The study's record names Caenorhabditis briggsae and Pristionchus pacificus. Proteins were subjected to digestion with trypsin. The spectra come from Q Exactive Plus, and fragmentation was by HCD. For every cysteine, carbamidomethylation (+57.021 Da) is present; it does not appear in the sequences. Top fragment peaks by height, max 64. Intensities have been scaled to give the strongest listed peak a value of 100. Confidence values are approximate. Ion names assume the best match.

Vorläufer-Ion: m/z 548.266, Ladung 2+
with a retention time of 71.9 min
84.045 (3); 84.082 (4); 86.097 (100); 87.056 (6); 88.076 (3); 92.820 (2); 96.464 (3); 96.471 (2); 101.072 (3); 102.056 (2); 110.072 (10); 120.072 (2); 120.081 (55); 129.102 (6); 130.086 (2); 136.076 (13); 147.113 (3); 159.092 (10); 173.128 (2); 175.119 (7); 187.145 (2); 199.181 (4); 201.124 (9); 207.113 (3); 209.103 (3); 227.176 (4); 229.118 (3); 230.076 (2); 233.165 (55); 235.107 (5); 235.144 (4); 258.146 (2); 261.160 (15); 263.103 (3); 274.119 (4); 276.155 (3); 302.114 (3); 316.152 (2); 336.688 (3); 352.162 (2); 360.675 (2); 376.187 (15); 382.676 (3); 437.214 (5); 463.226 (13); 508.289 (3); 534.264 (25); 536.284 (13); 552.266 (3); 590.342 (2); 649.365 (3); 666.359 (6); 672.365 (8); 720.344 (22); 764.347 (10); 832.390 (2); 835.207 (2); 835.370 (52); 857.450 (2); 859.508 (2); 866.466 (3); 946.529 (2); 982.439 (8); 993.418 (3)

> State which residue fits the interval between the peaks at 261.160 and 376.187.
The observed gap, 115.027, agrees with the residue mass of aspartate (D), 115.027.

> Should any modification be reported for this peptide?
No, there is none to report.

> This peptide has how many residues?
It has 9 residues.

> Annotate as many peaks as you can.
175.119: y1 +R | 463.226: y4 +SNS | 534.264: y5 +A | 360.675: y6++ +W | 835.370: y7 +D | 982.439: y8 +F | 261.160: b2 +LF | 376.187: b3 +D | 352.162: y6-NH3++ | 233.165: a2 | 235.107: FD-CO internal | 263.103: FD internal | 274.119: DW-CO internal | 302.114: DW internal | 86.097: immonium L/I | 87.056: immonium N | 120.081: immonium F | 159.092: immonium W

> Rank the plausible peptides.
LFDWASNSR (0.99)